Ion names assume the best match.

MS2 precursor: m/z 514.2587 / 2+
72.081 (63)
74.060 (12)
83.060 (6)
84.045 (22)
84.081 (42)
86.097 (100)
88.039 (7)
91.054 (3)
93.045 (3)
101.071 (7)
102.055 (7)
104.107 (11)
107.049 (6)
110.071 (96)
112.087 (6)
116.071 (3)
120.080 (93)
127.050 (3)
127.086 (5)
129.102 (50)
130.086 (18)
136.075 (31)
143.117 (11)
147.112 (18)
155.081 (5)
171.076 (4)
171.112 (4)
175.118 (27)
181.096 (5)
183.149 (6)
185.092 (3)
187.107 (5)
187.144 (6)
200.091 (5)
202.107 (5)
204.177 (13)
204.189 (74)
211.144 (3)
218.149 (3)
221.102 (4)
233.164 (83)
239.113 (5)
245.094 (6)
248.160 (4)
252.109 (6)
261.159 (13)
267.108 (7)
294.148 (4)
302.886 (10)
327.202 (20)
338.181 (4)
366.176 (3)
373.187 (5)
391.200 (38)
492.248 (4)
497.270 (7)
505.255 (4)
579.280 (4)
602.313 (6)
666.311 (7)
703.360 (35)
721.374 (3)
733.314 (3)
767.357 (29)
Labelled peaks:
ion	m/z
y1	147.112
y2	294.148
y3	391.200
y4	492.248
y5	579.280
y6	666.311
y7	767.357
b2	261.159
y1-H2O	129.102
y1-NH3	130.086
y3-CH4SO	327.202
y3-H2O	373.187
y6-CH4SO	602.313
y7-CH4SO	703.360
a2	233.164
prec-H2O^2	505.255
Imm-T	74.060
Imm-K-NH3	84.081
Imm-L/I	86.097
Imm-F	120.080
Proposed peptide: FITSSTPM(ox)K
Chance of being right: 0.99
Close rivals: nothing close
PTMs: oxidation on M8
Chemical formula: C45H74N10O15S
Calculated monoisotopic mass: 1026.5056 Da
Mass error: -2.7 ppm
Cleavages seen: 7 of 8
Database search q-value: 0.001
Species: Mus musculus

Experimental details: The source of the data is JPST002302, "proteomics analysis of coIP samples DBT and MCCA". The origin of the sample is Mus musculus. Cleaved with trypsin. For these measurements the instrument was Q Exactive and fragmentation was done by HCD.